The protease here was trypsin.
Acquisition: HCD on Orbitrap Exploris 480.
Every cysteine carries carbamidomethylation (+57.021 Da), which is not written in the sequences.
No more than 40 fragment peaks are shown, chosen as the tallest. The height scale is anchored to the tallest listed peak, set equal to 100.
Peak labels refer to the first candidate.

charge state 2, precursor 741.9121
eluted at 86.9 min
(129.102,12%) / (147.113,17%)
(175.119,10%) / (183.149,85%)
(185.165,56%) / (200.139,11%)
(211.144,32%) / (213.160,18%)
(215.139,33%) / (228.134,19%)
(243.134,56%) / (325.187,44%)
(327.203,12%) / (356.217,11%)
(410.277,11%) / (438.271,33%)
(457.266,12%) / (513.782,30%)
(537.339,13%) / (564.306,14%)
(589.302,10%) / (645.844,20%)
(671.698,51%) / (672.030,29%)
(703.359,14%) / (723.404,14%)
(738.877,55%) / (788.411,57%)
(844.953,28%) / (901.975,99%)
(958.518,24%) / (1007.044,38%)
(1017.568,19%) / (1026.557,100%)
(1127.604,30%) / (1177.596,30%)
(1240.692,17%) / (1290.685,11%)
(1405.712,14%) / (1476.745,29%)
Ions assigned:
175.119 → y1 +R
1026.557 → y9
513.782 → y9(2+)
1127.604 → y10 +T
564.306 → y10(2+)
1240.692 → y11 +I
243.134 → b2 +LE
356.217 → b3 +I
457.266 → b4 +T
1290.685 → b12-18
215.139 → a2
Best hit: LEITPNDVLVVDR [fairly confident, 90%]
Modified residues: none
Molecular formula: C65H111N17O22
Calculated monoisotopic mass: 1481.8090 Da
Precursor error: +0.5 ppm
Matched intensity: 26%
Cleavages seen: 4 of 12
Observed mass: 1481.810 Da
Order not fixed by the main ion series: L1-E2, P5-D12
Likely co-fragmented peptide: LVPINLVADICGNGKNVTTVK (3+), giving y1 147.113, b2 213.160, b5 537.339, y10 1017.568, y11 1177.596, y13 1405.712, y14 1476.745